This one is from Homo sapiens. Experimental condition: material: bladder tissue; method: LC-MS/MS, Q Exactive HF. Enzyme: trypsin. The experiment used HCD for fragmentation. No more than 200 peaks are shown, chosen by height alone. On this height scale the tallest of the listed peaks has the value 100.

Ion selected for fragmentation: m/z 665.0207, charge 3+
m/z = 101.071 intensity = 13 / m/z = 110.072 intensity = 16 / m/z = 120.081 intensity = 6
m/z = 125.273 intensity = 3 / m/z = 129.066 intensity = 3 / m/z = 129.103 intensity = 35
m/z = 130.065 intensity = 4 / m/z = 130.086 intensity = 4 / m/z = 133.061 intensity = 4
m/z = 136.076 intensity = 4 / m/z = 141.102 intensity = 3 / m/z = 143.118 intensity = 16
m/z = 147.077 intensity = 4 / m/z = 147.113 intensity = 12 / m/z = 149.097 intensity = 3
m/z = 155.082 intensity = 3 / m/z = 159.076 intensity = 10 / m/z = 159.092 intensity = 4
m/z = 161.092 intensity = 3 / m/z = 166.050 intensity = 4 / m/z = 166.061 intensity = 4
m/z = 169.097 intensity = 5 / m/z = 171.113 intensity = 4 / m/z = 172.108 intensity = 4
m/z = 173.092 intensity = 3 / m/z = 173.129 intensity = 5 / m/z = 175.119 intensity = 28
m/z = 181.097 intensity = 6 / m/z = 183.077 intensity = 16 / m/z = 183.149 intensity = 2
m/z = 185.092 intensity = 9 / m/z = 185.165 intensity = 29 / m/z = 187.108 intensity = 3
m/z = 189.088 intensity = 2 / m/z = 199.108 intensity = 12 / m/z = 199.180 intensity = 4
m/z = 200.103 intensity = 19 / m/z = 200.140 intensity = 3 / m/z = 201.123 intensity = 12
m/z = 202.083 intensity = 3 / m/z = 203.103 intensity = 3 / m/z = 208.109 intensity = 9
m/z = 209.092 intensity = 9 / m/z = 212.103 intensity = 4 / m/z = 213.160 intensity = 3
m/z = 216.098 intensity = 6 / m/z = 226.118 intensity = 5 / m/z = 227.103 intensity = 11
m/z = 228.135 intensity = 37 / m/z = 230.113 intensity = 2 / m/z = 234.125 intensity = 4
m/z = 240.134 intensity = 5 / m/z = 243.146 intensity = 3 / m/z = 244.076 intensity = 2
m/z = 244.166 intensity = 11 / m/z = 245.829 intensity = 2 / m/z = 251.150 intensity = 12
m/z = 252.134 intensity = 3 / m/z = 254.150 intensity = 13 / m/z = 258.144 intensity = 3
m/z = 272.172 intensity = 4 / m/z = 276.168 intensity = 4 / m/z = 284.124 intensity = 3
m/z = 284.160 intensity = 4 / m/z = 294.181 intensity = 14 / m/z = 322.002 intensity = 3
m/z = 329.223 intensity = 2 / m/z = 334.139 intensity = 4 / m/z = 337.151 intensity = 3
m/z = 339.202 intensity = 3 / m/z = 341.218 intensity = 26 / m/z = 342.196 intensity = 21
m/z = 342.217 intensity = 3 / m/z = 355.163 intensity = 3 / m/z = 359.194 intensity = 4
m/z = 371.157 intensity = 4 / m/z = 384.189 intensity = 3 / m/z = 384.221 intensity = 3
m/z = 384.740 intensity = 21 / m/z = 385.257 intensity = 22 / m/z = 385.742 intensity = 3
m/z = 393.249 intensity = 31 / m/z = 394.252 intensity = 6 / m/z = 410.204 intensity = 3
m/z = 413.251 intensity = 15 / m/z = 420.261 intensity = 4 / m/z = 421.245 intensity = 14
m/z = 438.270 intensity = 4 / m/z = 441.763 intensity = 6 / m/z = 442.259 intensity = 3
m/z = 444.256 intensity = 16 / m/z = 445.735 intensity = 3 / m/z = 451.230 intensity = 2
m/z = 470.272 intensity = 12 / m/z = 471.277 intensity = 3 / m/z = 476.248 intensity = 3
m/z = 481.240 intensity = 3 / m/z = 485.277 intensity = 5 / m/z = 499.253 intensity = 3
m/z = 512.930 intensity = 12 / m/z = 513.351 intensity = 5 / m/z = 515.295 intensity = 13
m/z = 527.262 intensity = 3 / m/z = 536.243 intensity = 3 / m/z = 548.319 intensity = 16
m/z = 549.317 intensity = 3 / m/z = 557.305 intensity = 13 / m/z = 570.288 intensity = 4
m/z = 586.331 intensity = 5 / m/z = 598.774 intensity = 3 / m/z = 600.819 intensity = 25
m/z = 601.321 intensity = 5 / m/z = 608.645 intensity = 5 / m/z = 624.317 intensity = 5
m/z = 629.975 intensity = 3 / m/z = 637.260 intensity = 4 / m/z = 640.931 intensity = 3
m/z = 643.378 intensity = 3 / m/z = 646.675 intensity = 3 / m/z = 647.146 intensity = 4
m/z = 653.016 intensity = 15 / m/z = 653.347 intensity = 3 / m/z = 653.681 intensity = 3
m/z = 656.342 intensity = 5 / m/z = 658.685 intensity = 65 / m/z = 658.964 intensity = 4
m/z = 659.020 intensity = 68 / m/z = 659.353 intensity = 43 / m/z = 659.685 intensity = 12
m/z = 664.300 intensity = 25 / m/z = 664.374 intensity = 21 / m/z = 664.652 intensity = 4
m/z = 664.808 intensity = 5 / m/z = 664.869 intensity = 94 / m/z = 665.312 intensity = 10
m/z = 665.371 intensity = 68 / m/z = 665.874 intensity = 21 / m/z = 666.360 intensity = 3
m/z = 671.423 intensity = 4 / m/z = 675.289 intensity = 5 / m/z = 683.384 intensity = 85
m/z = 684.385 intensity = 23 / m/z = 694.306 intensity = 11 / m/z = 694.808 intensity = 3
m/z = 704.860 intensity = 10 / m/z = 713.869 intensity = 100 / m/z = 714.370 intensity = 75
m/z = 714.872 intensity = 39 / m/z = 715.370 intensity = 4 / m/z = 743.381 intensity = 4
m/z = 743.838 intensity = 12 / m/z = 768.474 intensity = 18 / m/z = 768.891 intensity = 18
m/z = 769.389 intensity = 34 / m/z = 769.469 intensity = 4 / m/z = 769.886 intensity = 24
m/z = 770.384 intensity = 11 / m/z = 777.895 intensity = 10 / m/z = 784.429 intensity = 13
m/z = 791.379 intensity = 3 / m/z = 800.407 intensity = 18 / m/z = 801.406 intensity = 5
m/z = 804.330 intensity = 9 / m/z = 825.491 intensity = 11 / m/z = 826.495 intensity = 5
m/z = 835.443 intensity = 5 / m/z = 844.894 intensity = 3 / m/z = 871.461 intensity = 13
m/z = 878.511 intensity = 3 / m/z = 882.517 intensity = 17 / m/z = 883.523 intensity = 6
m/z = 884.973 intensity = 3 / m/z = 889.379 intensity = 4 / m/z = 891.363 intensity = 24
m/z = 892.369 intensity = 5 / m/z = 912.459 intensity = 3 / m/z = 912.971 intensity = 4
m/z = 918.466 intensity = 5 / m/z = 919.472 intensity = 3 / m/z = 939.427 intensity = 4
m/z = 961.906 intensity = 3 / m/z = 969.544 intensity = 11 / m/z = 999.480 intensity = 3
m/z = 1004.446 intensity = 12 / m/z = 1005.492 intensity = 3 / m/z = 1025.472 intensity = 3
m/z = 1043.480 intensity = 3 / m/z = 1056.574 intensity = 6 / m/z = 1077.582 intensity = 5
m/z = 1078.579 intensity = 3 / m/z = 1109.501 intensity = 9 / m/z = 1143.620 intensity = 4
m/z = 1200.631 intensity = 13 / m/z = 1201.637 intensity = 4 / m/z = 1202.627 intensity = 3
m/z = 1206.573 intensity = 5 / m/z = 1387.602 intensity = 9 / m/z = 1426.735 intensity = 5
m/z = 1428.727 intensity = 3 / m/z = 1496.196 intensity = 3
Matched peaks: 175.119 y1, 385.257 y3, 513.351 y4, 671.423 y6, 768.474 y7, 384.740 y7++, 825.491 y8, 413.251 y8++, 882.517 y9, 441.763 y9++, 969.544 y10, 485.277 y10++, 1056.574 y11, 1143.620 y12, 1200.631 y13, 600.819 y13++, 1426.735 y15, 713.869 y15++, 777.895 y16++, 226.118 b2, 339.202 b3, 438.270 b4, 656.342 y14-H2O++, 704.860 y15-H2O++, 768.891 y16-H2O++, 769.389 y16-NH3++, 208.109 b2-H2O, 209.092 b2-NH3, 420.261 b4-H2O, 421.245 b4-NH3, 548.319 b5-H2O, 918.466 b9-H2O, 1005.492 b10-H2O, 1206.573 b13-H2O, 101.071 a1, 658.685 precursor-H2O+++, 155.082 int GP, 159.076 int GT, 185.165 int LV-CO, 199.108 int PE-CO, 200.140 int VQ-CO, 202.083 int SGG, 212.103 int GGP, 213.160 int LV, 227.103 int PE, 228.135 int VQ, 284.124 int PEG, 337.151 int QPE-H2O, 341.218 int LVQ, 355.163 int QPE, 371.157 int PEGS, 601.321 y13++ M+1, 659.020 precursor-H2O+++ M+1, 659.353 precursor-H2O+++ M+2, 659.685 precursor-H2O+++ M+3, 714.370 y15++ M+1, 714.872 y15++ M+2, 715.370 y15++ M+3, 769.886 y16-NH3++ M+1, 770.384 y16-NH3++ M+2, 826.495 y8 M+1, 883.523 y9 M+1, 919.472 b9-H2O M+1, 1201.637 y13 M+1
ID: QPLVQPEGSSSGGPGTKPLR via the M+1 peak
Confidence: very likely, 90%
Mods: none
Molecular formula: C85H142N26O29
Calculated mass: 1991.0436 Da
Explained intensity: 47%
Cleavages seen: 15 of 19
Protein match: RalBP1-associated Eps domain-containing protein 2 (REPS2, Q8NFH8)
Neutral mass: 1992.040 Da (M+1 peak)
Order not shown by the fragments: Q1-P2, P6-E7, G15-T16, P18-L19